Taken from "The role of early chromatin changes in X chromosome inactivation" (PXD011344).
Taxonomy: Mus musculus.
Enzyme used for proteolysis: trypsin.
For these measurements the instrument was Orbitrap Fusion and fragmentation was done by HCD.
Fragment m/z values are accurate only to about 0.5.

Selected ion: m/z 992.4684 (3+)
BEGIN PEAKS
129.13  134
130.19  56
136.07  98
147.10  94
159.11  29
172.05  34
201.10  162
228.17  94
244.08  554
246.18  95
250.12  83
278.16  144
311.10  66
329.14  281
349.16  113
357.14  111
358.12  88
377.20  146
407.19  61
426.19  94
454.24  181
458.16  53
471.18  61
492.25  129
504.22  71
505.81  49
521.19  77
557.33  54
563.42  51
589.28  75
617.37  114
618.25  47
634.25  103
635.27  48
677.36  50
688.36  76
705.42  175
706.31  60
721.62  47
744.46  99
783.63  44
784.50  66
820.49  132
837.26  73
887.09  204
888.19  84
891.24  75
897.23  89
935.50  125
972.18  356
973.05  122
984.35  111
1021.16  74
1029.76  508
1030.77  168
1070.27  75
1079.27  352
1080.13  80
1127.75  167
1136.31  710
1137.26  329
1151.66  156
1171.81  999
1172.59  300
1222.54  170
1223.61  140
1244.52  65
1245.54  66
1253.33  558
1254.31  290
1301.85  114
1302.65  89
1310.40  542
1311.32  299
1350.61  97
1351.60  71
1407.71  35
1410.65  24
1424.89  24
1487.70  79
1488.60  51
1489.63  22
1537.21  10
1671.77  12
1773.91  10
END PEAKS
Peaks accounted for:
  147.10 y1 +K
  246.18 y2 +V
  377.20 y3 +M
  492.25 y4 +D
  820.49 y7 +DNV
  935.50 y8 +D
  1151.66 y10 +CI
  1222.54 y11 +A
  1350.61 y12 +Q
  1487.70 y13 +H
  744.46 y13++
  1671.77 y15 +AL
  887.09 y16++ +T
  972.18 y18++ +GL
  1029.76 y19++ +D
  1079.27 y20++ +V
  1171.81 y22++ +AN
  1253.33 y23++ +Y
  1310.40 y24++ +N
  129.13 b2 +GA
  244.08 b3 +D
  357.14 b4 +I
  471.18 b5 +N
  634.25 b6 +Y
  228.17 y2-H2O
  454.24 b5-NH3
  617.37 b6-NH3
  329.14 a4
  677.36 a7
  705.42 y6 or b7
  1136.31 y21++ or b22++
  136.07 immonium Y
  618.25 b6-NH3 iso1
  635.27 b6 iso1
  1223.61 y11 iso1
  1351.60 y12 iso1
What it could be:
1. GADINYANVDGLTALHQACIDDNVDMVK - 0.99
Calculated mass: 2974.3801 Da
Bond coverage: 20 of 27
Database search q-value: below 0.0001
From protein: Protein phosphatase 1 regulatory subunit 12A (Ppp1r12a, Q9DBR7)
Location: 63-90
Taxon: Mus musculus